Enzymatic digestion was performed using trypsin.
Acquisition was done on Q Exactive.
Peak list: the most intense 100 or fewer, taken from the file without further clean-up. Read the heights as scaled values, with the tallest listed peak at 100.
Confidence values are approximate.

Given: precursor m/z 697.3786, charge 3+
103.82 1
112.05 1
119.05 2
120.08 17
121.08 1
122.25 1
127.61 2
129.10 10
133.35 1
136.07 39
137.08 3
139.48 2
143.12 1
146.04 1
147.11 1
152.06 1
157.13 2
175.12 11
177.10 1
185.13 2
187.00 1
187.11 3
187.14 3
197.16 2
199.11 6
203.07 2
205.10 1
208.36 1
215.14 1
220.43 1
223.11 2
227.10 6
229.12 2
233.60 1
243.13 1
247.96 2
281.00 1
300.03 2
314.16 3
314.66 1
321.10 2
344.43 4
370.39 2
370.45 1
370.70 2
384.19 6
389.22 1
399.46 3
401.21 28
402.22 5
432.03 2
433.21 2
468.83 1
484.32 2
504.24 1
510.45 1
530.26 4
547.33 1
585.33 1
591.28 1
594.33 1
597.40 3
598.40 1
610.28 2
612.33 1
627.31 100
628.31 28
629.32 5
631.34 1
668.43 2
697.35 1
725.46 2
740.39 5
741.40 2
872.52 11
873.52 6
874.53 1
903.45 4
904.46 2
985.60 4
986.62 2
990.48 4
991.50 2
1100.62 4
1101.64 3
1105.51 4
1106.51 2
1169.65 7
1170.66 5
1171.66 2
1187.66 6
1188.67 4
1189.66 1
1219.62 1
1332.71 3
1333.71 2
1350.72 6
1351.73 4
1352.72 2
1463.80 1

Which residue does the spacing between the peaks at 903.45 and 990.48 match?
The step is 87.03; serine (S) has residue mass 87.03 and matches it.

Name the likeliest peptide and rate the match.
KILELAGFLDSYIPEPER (confident, 99%)

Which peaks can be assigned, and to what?
- immonium F, 120.08
- immonium F M+1, 121.08
- immonium Y, 136.07
- immonium Y M+1, 137.08
- internal LA-CO, 157.13
- y1, 175.12
- internal GF-CO, 177.10
- internal LA, 185.13
- internal PE-CO, 199.11
- internal DS, 203.07
- internal GF, 205.10
- internal LE-CO, 215.14
- internal PE, 227.10
- internal LD, 229.12
- internal LE, 243.13
- y5²⁺, 314.16
- y5²⁺ M+1, 314.66
- y6²⁺, 370.70
- y3-NH3, 384.19
- internal LAGF, 389.22
- y3, 401.21
- y3 M+1, 402.22
- internal GFLD, 433.21
- b4, 484.32
- y4, 530.26
- b11-H2O²⁺, 585.33
- b11²⁺, 594.33
- b5, 597.40
- b5 M+1, 598.40
- y5-NH3, 610.28
- y5, 627.31
- y5 M+1, 628.31
- y5 M+2, 629.32
- b6, 668.43
- b7, 725.46
- y6, 740.39
- y6 M+1, 741.40
- b8, 872.52
- b8 M+1, 873.52
- b8 M+2, 874.53
- y7, 903.45
- y7 M+1, 904.46
- b9, 985.60
- y8, 990.48
- y8 M+1, 991.50
- b10, 1100.62
- b10 M+1, 1101.64
- y9, 1105.51
- y9 M+1, 1106.51
- b11-H2O, 1169.65
- b11-H2O M+1, 1170.66
- b11-H2O M+2, 1171.66
- b11, 1187.66
- b11 M+1, 1188.67
- b12-H2O, 1332.71
- b12-H2O M+1, 1333.71
- b12, 1350.72
- b12 M+1, 1351.73
- b12 M+2, 1352.72